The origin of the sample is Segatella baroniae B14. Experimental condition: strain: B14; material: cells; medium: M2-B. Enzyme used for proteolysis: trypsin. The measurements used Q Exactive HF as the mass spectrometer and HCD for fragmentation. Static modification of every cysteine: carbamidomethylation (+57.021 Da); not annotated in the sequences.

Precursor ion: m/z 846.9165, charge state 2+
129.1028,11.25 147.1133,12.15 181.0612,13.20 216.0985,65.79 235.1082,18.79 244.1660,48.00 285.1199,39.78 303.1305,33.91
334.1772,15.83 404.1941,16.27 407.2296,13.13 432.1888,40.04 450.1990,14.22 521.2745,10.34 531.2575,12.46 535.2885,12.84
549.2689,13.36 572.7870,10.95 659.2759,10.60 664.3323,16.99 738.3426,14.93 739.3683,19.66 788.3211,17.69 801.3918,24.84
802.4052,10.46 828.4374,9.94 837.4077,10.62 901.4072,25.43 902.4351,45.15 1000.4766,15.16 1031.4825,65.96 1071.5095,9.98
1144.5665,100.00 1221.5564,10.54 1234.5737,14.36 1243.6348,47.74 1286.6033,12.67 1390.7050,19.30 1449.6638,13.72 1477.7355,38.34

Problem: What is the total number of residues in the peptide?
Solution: Residues: 14.

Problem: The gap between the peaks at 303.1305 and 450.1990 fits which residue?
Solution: Gap 147.0685: phenylalanine (F), residue mass 147.0684.

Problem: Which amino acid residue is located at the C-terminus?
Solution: K, that is, lysine.

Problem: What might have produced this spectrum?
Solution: SQSFVIETHEQYPK
Probability correct: 99%
Other possibilities: none close

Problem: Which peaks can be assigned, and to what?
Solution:
- 147.1133: y1
- 244.1660: y2
- 407.2296: y3
- 535.2885: y4
- 664.3323: y5
- 801.3918: y6
- 902.4351: y7
- 1031.4825: y8
- 1144.5665: y9
- 572.7870: y9(2+)
- 1243.6348: y10
- 1390.7050: y11
- 1477.7355: y12
- 739.3683: y12(2+)
- 216.0985: b2
- 303.1305: b3
- 450.1990: b4
- 549.2689: b5
- 1286.6033: b11
- 1449.6638: b12
- 129.1028: y1-H2O
- 285.1199: b3-H2O
- 432.1888: b4-H2O
- 531.2575: b5-H2O
- 521.2745: a5
- 235.1082: SF internal
- 334.1772: SFV internal

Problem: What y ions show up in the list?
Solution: y1, y2, y3, y4, y5, y6, y7, y8, y9, y10, y11 and y12.

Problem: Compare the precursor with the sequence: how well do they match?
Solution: We calculate m/z 846.9150, so the error is +1.7 ppm.